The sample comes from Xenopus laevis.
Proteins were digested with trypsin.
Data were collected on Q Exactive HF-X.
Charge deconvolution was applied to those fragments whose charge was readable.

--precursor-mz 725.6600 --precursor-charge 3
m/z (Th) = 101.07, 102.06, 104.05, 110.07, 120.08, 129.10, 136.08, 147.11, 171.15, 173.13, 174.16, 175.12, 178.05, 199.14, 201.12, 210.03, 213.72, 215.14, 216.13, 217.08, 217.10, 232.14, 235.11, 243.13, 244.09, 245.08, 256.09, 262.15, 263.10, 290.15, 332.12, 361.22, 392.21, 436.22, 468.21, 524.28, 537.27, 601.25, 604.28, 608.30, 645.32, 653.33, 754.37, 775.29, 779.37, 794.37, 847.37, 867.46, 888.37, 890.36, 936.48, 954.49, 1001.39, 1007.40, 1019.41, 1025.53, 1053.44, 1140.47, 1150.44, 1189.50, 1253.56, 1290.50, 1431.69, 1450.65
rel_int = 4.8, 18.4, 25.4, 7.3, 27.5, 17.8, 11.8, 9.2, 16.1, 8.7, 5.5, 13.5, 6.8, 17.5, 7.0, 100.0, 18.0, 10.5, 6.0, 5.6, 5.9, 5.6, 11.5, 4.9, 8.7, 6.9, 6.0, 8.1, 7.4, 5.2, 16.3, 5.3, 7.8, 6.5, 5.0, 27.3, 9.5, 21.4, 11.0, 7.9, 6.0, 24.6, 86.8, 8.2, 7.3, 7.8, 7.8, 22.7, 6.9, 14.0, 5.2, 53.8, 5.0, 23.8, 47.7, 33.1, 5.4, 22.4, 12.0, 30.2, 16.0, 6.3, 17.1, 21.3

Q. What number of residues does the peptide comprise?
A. A total of 19 residues.

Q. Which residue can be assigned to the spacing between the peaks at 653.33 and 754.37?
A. Gap 101.04: threonine (T), residue mass 101.05.

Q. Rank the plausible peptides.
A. YHTSQTGDEMASLTEYVSR
Certainty: 99%

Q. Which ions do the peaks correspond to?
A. y1 +R (175.12), y2 +S (262.15), y3 +V (361.22), y4 +Y (524.28), y5 +E (653.33), y6 +T (754.37), y7 +L (867.46), y8 +S (954.49), y9 +A (1025.53), b8 (890.36), b9 +E (1019.41), b10 +M (1150.44), y8-H2O (936.48), b9-H2O (1001.39), b12-H2O (1290.50), int(SL-CO) (173.13), int(SL) (201.12), int(LT) (215.14), int(DE-CO) (217.08), int(DE) (245.08), int(EMA) (332.12), Q immonium (101.07), E immonium (102.06), M immonium (104.05), H immonium (110.07), Y immonium (136.08)

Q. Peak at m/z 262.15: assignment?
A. m/z 262.15 is labelled y2, which refers to the last 2 residues (SR), charge 1+.